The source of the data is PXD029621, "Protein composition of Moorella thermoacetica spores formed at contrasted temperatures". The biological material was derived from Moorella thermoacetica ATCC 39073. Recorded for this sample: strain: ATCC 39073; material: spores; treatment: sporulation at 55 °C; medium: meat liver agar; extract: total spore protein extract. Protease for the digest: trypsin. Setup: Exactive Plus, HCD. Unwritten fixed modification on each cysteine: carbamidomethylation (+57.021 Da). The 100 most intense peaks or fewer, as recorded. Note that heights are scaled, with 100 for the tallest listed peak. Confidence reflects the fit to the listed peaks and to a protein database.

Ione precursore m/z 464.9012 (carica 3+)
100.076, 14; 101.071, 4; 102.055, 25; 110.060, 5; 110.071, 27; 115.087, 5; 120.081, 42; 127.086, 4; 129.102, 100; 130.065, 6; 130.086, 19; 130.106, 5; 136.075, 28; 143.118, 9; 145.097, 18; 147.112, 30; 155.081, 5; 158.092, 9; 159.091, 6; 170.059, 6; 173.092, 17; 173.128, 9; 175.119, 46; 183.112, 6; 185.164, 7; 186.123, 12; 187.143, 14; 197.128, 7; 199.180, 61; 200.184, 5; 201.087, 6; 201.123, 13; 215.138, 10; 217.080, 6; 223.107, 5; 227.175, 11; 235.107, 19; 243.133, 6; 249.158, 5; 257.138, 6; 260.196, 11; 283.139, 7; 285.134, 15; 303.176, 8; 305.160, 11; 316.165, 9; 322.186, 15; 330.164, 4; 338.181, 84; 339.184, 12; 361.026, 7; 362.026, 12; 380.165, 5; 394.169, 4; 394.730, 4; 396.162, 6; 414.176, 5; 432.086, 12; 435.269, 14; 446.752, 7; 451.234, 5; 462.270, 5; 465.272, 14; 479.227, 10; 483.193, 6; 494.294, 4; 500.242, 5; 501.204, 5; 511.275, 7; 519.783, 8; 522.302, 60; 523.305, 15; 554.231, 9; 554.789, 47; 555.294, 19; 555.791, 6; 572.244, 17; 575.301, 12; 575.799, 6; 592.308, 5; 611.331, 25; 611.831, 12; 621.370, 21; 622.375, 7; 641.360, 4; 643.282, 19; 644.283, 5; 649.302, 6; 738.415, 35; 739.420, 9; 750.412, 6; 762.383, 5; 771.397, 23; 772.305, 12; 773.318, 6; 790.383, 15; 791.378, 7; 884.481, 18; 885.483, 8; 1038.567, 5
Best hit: HFESAAEVSLFR
Confidence: firm
Error: -1.1 ppm
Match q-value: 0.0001
Residues whose order the peaks leave open: H1-F2
Marked peaks:
immonium E 102.055
immonium H 110.071
immonium F 120.081
y1-NH3 158.092
y1 175.119
a2 257.138
b2 285.134
y2-NH3 305.160
y2 322.186
b3-H2O 396.162
b3 414.176
y3 435.269
b4-H2O 483.193
b4 501.204
y4 522.302
y4 iso1 523.305
b5-H2O 554.231
b5 572.244
y5 621.370
y5 iso1 622.375
b6 643.282
b6 iso1 644.283
y6 750.412